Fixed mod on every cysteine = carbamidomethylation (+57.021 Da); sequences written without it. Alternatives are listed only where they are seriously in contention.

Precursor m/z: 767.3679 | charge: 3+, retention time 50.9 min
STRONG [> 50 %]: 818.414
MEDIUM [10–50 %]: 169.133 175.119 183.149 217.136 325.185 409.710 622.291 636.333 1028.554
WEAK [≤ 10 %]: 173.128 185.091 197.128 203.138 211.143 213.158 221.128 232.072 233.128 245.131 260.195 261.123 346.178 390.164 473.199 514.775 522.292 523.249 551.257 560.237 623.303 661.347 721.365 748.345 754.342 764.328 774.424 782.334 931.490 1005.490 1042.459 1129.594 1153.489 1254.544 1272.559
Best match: LMTFSDSPYETPLPVANFDR - 0.99
Chemical formula: C104H154N24O33S | Calculated monoisotopic mass: 2299.0831 Da | Bonds covered: 12 of 19 | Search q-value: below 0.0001 | Protein match: Nuclear pore membrane glycoprotein 210 (NEZAVI_LOCUS296, A0A9P0E2C4) | Location: 179-198
Ions assigned: {"int(PV-28)": 169.133, "y1": 175.119, "int(PL-28)": 183.149, "int(SP)": 185.091, "int(PV)": 197.128, "int(PL)": 211.143, "a2": 217.136, "int(PY-28)": 233.128, "b2": 245.131, "int(PY)": 261.123, "b3": 346.178, "int(PYE)": 390.164, "y7^2": 409.710, "y9^2": 514.775, "y4": 551.257, "y5": 622.291, "y6": 721.365, "a7": 754.342, "b7-18": 764.328, "b7": 782.334, "y7": 818.414, "y8": 931.490, "y9": 1028.554, "b9": 1042.459, "y10": 1129.594, "b10-18": 1153.489, "b11-18": 1254.544, "b11": 1272.559}

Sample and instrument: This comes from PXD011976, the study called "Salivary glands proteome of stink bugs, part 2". Material from Nezara viridula was analysed. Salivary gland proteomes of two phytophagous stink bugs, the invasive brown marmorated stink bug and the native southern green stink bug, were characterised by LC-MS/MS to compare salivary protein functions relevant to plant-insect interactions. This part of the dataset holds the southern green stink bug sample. Conditions of this sample: material: salivary glands; sex and stage: mature female; extract: soluble protein extract, trypsin digest. Proteins were cut into peptides with trypsin. The instrument was Q Exactive Plus.